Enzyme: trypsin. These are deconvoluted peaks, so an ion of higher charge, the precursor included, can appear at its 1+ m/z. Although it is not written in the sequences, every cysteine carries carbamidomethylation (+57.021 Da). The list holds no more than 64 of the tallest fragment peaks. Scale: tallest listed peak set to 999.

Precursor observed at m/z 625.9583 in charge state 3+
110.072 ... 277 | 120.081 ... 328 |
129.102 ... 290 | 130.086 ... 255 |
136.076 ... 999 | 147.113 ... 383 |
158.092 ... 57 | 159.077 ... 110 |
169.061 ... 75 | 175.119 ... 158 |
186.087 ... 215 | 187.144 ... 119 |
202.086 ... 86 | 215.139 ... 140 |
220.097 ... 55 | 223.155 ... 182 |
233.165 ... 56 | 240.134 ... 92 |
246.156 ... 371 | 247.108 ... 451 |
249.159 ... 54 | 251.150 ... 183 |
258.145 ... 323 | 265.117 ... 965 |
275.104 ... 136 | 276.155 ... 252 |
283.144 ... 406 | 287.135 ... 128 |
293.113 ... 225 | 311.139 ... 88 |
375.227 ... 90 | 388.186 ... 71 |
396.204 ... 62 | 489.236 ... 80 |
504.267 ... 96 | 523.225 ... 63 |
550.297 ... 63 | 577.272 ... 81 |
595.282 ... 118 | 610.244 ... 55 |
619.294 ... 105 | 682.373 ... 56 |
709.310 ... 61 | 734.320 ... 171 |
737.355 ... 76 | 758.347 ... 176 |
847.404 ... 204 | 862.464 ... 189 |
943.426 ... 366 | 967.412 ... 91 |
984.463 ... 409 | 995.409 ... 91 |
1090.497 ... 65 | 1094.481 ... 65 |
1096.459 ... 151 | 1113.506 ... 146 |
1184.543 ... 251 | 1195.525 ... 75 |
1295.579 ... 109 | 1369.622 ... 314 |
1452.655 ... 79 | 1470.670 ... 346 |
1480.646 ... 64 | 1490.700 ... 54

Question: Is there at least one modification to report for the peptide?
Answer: Nope.

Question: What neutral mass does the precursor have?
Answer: 1874.853 Da, the result of (m/z minus 1.00728) times 3.

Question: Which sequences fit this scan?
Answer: EYLTGQAEHLDDEVEK, secure, 99%

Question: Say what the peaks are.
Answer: {"immonium H": 110.07, "y1-H2O": 129.10, "y1-NH3": 130.09, "immonium Y": 136.08, "y1": 147.11, "int. GQ-CO": 158.09, "int. TG": 159.08, "int. GQ": 186.09, "int. LT-CO": 187.14, "int. LT": 215.14, "int. HL-CO": 223.16, "int. HL": 251.15, "y2-H2O": 258.15, "a2": 265.12, "b2-H2O": 275.10, "y2": 276.16, "int. TGQ": 287.14, "b2": 293.11, "y3": 375.23, "b3-H2O": 388.19, "b4-H2O": 489.24, "y4": 504.27, "y5": 619.29, "y6": 734.32, "y7": 847.40, "y8": 984.46, "y9": 1113.51, "y10": 1184.54, "y11-NH3": 1295.58, "y12": 1369.62, "y13-H2O": 1452.66, "y13": 1470.67}

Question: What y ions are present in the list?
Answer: y1, y2, y3, y4, y5, y6, y7, y8, y9, y10, y12 and y13.